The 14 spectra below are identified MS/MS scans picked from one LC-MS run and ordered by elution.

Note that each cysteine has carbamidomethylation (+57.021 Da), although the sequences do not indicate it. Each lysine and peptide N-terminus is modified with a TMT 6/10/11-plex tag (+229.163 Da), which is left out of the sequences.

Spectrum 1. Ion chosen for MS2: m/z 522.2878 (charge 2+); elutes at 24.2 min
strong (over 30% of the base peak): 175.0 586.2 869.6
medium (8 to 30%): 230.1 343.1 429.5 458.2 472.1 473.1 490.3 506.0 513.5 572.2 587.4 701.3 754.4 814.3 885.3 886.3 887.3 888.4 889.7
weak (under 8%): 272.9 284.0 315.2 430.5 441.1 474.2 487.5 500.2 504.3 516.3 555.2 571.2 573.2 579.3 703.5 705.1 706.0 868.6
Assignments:
- y1+, 175.0
- y4++, 230.1
- a1+, 315.2
- b1+ or y3-H2O+, 343.1
- y4-NH3+, 441.1
- y4+, 458.2
- b2+, 472.1
- precursor-H2O++, 513.5
- y5-NH3+, 555.2
- y5+, 572.2
- y5+ M+1, 573.2
- b3+, 586.2
- y6+, 701.3
- b5+, 754.4
- b6+, 869.6
Matches:
1) LENPADR (confidence 95%)
Source protein: SLIT-ROBO Rho GTPase-activating protein 3 (Srgap3, Q812A2)
Position in protein: 606-612
Species: Mus musculus
Precursor neutral mass: 1042.561 Da
Order taken from the database: P4-A5

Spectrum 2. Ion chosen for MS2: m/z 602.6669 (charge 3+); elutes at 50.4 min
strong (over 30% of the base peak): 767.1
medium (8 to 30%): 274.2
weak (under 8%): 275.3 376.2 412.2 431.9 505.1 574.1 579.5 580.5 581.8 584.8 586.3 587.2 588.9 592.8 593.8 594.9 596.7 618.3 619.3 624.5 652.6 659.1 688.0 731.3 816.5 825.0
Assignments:
- y2+, 274.2
- b11++, 588.9
- b12++, 624.5
- b15++, 767.1
Matches:
1) GRPGPEGAGPAAGLDVR (confidence 90%)
Precursor neutral mass: 1804.979 Da
Order taken from the database: G1-A11, G13-D15, V16-R17

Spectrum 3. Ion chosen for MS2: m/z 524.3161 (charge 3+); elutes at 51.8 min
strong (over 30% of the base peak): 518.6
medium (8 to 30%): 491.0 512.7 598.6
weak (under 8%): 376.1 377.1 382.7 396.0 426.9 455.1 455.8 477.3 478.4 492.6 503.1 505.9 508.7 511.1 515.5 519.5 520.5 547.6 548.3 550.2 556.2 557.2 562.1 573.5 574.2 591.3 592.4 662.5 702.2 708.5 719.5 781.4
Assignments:
- y1+, 376.1
- y1+ M+1, 377.1
- b7++, 426.9
- y2+, 477.3
- y2+ M+1, 478.4
- b9++, 491.0
- precursor-H2O+++, 518.6
- b4+, 556.2
- b4+ M+1, 557.2
- y3+, 591.3
- y3+ M+1, 592.4
- b11++, 598.6
- y4+, 662.5
- y5+, 719.5
Matches:
1) AIAAPQAGANTK (confidence 99%)
Source protein: Zinc finger C2HC domain-containing protein 1A (Zc2hc1a, Q8BJH1)
Position in protein: 227-238
Species: Mus musculus
Precursor neutral mass: 1569.926 Da
Order taken from the database: A1-A4, P5-A7

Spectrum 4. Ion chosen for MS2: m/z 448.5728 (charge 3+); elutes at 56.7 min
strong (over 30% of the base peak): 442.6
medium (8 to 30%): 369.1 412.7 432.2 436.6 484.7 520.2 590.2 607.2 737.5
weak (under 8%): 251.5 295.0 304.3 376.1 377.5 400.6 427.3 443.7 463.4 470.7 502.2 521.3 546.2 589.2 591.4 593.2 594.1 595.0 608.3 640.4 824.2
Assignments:
- y4-H2O++, 295.0
- y4++, 304.3
- y1+, 376.1
- b5++, 412.7
- b6-H2O++, 432.2
- precursor-H2O+++, 442.6
- y2+, 463.4
- b7++, 484.7
- y3+, 520.2
- y3+ M+1, 521.3
- y4-H2O+, 589.2
- b3+, 590.2
- b3+ M+1, 591.4
- y4+, 607.2
- y4+ M+1, 608.3
- b4+ or y5-NH3+, 737.5
Matches:
1) DNMFSGSK (confidence 99%)
Precursor neutral mass: 1342.697 Da
Order taken from the database: D1-M3

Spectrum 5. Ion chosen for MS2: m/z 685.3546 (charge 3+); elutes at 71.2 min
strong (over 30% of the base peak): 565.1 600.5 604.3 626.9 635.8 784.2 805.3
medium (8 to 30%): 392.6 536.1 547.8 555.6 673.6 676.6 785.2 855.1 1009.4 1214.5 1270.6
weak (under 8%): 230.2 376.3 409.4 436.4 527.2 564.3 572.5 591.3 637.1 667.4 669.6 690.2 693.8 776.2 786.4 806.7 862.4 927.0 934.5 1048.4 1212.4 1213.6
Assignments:
- y7++, 392.6
- b10++ or y11++, 536.1
- y12++, 564.3
- b11++, 565.1
- b12-H2O++, 591.3
- b12++, 600.5
- b13-H2O++, 626.9
- b13++, 635.8
- b5-H2O+, 667.4
- y15-NH3++ or y15-H2O++, 676.6
- y17-H2O++, 776.2
- y7+, 784.2
- y8+, 855.1
- b13+, 1270.6
Matches:
1) LAALSGGQGSGAAPDGPNER (confidence 90%)
Source protein: Taperin (Tprn, A2AI08)
Position in protein: 30-49
Species: Mus musculus
Precursor neutral mass: 2053.042 Da
Order taken from the database: L1-Q8, G9-G11, P14-R20

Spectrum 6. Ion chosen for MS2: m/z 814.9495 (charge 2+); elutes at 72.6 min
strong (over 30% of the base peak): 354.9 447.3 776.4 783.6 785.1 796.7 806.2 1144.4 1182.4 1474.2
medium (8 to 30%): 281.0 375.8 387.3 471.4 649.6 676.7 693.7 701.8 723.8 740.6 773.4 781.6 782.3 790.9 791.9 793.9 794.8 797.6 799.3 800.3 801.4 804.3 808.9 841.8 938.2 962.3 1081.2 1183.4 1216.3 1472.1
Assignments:
- y2+, 447.3
- y4+, 649.6
- y5+, 796.7
- y5+ M+1, 797.6
- precursor-H2O++, 806.2
- y9+, 1144.4
- b10+, 1182.4
- b10+ M+1, 1183.4
Matches:
1) ALASSSSFSDAK (confidence 90%)
Source protein: Nostrin (Nostrin, Q6WKZ7)
Position in protein: 329-340
Species: Mus musculus
Precursor neutral mass: 1627.884 Da
Order taken from the database: A1-A3, S9-D10, A11-K12

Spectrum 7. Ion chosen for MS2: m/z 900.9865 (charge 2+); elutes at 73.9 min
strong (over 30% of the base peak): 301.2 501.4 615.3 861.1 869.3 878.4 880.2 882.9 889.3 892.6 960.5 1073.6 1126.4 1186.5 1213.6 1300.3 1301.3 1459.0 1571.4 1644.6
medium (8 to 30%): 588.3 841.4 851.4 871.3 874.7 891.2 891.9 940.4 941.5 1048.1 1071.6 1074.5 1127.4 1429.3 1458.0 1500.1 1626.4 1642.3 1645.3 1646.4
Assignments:
- b1+, 301.2
- y5+ or b3+, 501.4
- b4+, 588.3
- y6+, 615.3
- y8+, 841.4
- b7+, 861.1
- precursor-H2O++, 891.9
- y9+, 940.4
- y9+ M+1, 941.5
- b8+, 960.5
- b9+, 1073.6
- b9+ M+1, 1074.5
- y11+, 1126.4
- y11+ M+1, 1127.4
- b10+, 1186.5
- y12+, 1213.6
- y13+ or b11+, 1300.3
- b13+, 1459.0
Matches:
1) AAESSGEVLINASPAR (confidence 99%)
Source protein: IQ motif and SEC7 domain-containing protein 3 (Iqsec3, Q3UHJ6)
Position in protein: 736-751
Species: Mus musculus
Precursor neutral mass: 1799.958 Da
Order taken from the database: A2-S4, G6-E7, N11-S13, P14-R16

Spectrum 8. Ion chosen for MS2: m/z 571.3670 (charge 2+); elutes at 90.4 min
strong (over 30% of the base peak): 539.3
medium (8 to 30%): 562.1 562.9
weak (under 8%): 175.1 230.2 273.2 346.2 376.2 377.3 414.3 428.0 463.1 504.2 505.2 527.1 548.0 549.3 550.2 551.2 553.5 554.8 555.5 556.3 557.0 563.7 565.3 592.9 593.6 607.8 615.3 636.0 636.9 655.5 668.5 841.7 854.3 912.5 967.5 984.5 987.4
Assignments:
- y1+, 175.1
- a1+, 273.2
- b2+, 414.3
- precursor-H2O++, 562.1
- y5+, 615.3
- b4+, 655.5
- b7+, 967.5
Matches:
1) ALLQQALR (confidence 98%)
Precursor neutral mass: 1140.719 Da
Order taken from the database: A1-L2, Q5-L7

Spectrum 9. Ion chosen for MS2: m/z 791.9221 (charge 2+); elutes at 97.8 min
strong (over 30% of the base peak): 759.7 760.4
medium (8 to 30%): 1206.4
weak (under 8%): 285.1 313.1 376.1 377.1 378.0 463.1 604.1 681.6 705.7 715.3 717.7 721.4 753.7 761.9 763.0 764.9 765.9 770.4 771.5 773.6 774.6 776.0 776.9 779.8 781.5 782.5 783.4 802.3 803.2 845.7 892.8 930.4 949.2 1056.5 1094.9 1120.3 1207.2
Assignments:
- y1+, 376.1
- b1+, 377.1
- b1+ M+1, 378.0
- y2+, 463.1
- y5+, 802.3
- y5+ M+1, 803.2
- y8+, 1206.4
Matches:
1) M[Oxidation]PCFPIESK (confidence 90%)
Source protein: Microtubule-associated protein 2 (Map2, P20357)
Position in protein: 757-765
Species: Mus musculus
Precursor neutral mass: 1581.830 Da
Order taken from the database: P2-F4, P5-E7

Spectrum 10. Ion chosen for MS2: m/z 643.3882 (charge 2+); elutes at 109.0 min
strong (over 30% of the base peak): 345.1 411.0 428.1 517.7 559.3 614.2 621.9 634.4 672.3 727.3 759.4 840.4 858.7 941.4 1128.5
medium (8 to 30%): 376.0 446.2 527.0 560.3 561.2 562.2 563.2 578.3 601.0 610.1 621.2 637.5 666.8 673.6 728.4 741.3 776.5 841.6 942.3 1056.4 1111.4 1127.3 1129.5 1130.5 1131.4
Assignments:
- b1+, 345.1
- y4+, 428.1
- b2+, 446.2
- b3+, 559.3
- b3+ M+1, 560.3
- y6+, 614.2
- precursor-H2O++, 634.4
- b4+, 672.3
- y7+, 727.3
- y7+ M+1, 728.4
- b5-H2O+, 741.3
- b5+, 759.4
- y8+, 840.4
- y9+, 941.4
- y9+ M+1, 942.3
Matches:
1) DTLLSVPGVR (confidence 99%)
Precursor neutral mass: 1284.762 Da
Order taken from the database: P7-R10

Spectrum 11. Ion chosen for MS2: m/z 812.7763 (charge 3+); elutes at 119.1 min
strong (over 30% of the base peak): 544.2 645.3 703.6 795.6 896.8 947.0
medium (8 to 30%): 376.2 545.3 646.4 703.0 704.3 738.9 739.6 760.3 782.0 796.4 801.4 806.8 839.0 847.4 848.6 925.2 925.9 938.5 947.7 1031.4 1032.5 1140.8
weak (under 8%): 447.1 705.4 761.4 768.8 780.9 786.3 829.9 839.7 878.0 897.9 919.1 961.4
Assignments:
- y1+, 376.2
- y2+, 447.1
- y3+, 544.2
- y3+ M+1, 545.3
- y4+, 645.3
- y4+ M+1, 646.4
- b11++, 703.6
- b12++, 738.9
- y5+, 760.3
- b13-H2O++, 786.3
- b13++, 795.6
- precursor-H2O+++, 806.8
- b14-H2O++, 829.9
- b14++, 839.0
- y6+, 847.4
- b15++, 896.8
- b16-NH3++ or b16-H2O++, 938.5
- b16++, 947.0
- y8+ or b18++, 1031.4
Matches:
1) TRPGSFQSLSDALSDTPAK (confidence 90%)
Precursor neutral mass: 2435.307 Da
Order taken from the database: T1-D11

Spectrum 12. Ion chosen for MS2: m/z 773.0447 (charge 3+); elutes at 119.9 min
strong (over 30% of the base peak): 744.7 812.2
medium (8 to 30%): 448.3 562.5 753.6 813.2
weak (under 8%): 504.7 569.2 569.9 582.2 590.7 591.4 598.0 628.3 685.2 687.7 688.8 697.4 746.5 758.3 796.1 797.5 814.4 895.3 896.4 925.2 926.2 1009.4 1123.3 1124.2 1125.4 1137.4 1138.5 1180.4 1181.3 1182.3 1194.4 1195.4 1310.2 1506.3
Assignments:
- b7++, 448.3
- y9++, 562.5
- b9++, 569.2
- y10++, 590.7
- b4+, 628.3
- b12-H2O++, 687.7
- b13-H2O++, 744.7
- b13++, 753.6
- b6+, 796.1
- y6+, 812.2
- y6+ M+1, 813.2
- b7+, 895.3
- b7+ M+1, 896.4
- y7+, 925.2
- y9+, 1123.3
- b9+, 1137.4
- y10+, 1180.4
- b10+, 1194.4
- b10+ M+1, 1195.4
Matches:
1) DPGEPAVLEGPTLPCCYGR (confidence 90%)
Source protein: Protein bassoon (Bsn, O88737)
Position in protein: 3278-3296
Species: Mus musculus
Precursor neutral mass: 2316.112 Da
Order taken from the database: D1-E4, P5-A6, L8-E9, P11-T12, P14-R19

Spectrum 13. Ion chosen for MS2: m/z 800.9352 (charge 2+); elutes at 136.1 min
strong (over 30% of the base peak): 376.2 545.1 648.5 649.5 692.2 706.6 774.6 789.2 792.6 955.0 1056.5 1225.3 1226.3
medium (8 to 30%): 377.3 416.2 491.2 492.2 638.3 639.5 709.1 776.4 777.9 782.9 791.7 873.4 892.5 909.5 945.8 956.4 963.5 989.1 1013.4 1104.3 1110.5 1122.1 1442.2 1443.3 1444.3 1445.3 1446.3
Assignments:
- y1+, 376.2
- y1+ M+1, 377.3
- b2+, 416.2
- y2+, 491.2
- y2+ M+1, 492.2
- b3+, 545.1
- y3+, 638.3
- b4+, 692.2
- precursor-H2O++, 791.7
- b6+ or y6-NH3+, 892.5
- y6+, 909.5
- b7+, 963.5
- y7+, 1056.5
- b8+, 1110.5
Matches:
1) GEEFLSAFDK (confidence 99%)
Source protein: Proline-rich coiled-coil 2B (Prrc2b, F8WHT3)
Position in protein: 818-827
Species: Mus musculus
Precursor neutral mass: 1599.856 Da
Order taken from the database: G1-E2, L5-A7

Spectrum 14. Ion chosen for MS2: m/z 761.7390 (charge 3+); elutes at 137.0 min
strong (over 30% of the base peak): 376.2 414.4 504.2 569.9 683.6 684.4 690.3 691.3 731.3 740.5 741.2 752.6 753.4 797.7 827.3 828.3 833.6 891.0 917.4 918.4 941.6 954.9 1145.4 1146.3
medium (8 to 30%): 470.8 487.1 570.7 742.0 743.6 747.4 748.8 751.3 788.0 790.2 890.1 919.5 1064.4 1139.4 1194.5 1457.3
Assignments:
- y1+, 376.2
- y4++, 414.4
- y5++, 470.8
- y2-NH3+, 487.1
- y2+, 504.2
- y7++, 569.9
- y9++, 683.6
- y3+, 690.3
- y3+ M+1, 691.3
- b4+, 731.3
- y10++, 748.8
- b12++, 797.7
- y4+, 827.3
- y12++, 833.6
- b13++, 890.1
- b6+, 917.4
- b6+ M+1, 918.4
- b14++, 954.9
- b8+, 1145.4
Matches:
1) CEVIGEPMPTIHWQK (confidence 99%)
Precursor neutral mass: 2282.195 Da
Order taken from the database: C1-V3, P7-M8, P9-T10

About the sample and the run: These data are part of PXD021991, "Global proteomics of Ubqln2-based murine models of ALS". Species listed for the study: Homo sapiens and Mus musculus. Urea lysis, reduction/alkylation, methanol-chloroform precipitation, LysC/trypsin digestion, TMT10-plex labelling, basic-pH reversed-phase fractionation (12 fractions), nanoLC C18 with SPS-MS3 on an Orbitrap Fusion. The sample: material: hippocampus; tmt channels: Ubqln2 knockout and wild type littermates mixed; method: TMT10-plex SPS-MS3, Orbitrap Fusion; fraction: 9. Proteins were subjected to digestion with trypsin. The experiment used CID for fragmentation. MS2 resolution: low (0.5 m/z tolerance).